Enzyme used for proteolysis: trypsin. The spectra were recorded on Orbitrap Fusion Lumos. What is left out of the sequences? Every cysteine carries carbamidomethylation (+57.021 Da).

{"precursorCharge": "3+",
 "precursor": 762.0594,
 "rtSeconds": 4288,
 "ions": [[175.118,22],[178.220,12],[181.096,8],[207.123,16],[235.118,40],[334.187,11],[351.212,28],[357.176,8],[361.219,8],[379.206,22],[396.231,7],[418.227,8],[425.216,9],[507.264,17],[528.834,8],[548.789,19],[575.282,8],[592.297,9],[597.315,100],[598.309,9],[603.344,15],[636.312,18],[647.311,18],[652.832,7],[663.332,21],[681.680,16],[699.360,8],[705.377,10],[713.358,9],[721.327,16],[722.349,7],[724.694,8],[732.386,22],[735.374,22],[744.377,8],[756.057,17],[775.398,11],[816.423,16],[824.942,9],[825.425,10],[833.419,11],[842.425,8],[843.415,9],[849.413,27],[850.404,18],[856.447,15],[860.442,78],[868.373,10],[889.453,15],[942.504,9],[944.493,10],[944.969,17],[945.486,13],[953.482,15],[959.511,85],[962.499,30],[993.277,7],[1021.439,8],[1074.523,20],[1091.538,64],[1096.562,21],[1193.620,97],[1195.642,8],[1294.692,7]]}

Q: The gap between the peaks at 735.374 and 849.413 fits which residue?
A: The difference is 114.039, which corresponds to asparagine (N), residue mass 114.043.

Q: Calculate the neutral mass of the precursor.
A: From (m/z − 1.00728) × 3 we get 2283.156 Da.

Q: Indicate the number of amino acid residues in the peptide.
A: Residue count: 20.

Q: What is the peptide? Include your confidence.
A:
  LGAHQEVNLEPHVQEIEVSR (confidence 99%)

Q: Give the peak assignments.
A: y1 at 175.118 | int(PH-CO) at 207.123 | int(PH) at 235.118 | int(PHV) at 334.187 | a4 at 351.212 | int(QEV) at 357.176 | y3 at 361.219 | b4 at 379.206 | b8^2+ at 425.216 | b5 at 507.264 | y9^2+ at 548.789 | y10^2+ at 597.315 | y5 at 603.344 | b6 at 636.312 | y11-H2O^2+ at 652.832 | b12^2+ at 663.332 | y17^3+ at 681.680 | y6 at 732.386 | b7 at 735.374 | precursor-H2O^3+ at 756.057 | y13^2+ at 775.398 | y14-NH3^2+ at 816.423 | y14^2+ at 824.942 | y7-H2O at 842.425 | y7-NH3 at 843.415 | b8 at 849.413 | y7 at 860.442 | y15^2+ at 889.453 | b9-H2O at 944.493 | y16-NH3^2+ at 944.969 | y16^2+ at 953.482 | y8 at 959.511 | b9 at 962.499 | b10-NH3 at 1074.523 | b10 at 1091.538 | y9 at 1096.562 | y10 at 1193.620